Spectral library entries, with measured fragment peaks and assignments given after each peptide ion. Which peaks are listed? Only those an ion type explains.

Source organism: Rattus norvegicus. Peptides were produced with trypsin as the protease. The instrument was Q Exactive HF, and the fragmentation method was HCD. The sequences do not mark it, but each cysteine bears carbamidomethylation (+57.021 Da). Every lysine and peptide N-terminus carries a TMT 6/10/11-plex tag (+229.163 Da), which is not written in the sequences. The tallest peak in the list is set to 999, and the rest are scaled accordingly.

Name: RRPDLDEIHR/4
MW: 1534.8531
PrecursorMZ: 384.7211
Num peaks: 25
102.055 141 immonium E
110.072 770 immonium H
112.087 205 immonium R-NH3
156.593 243 y2++
158.092 184 y1-NH3
175.119 999 y1
213.135 142 y3++
230.171 379 cleaved tag
252.156 492 b4+++
268.650 104 y4-H2O++
294.170 91 y2-H2O
312.178 959 y2
328.194 462 b6+++
369.215 160 b4-NH3++
371.204 164 b7+++
377.729 146 b4++
380.467 120 parent-NH3++++
425.262 211 y3
483.271 266 b6-NH3++
491.785 561 b6++
536.299 69 y4-H2O
547.795 163 b7-NH3++
554.305 82 y4
556.307 345 b7++
782.413 78 y6
Confidence: fairly confident

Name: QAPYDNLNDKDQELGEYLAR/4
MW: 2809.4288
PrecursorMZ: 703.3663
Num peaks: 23
136.075 126 immonium Y
175.119 224 y1
230.077 108 int. DN
230.170 684 cleaved tag
358.228 200 b1
359.237 98 y3
376.151 140 int. PYD
429.267 999 b2
522.305 291 y4
651.350 138 y5
689.383 341 b4
708.369 766 y6
775.922 135 y11++
776.427 146 y11++ isotope
804.409 417 b5
821.450 319 y7
833.433 285 y12++
866.946 107 b11++
890.457 504 y13++
918.453 533 b6
950.484 123 y8
995.504 153 b13++
1061.525 106 y16++
Confidence: confident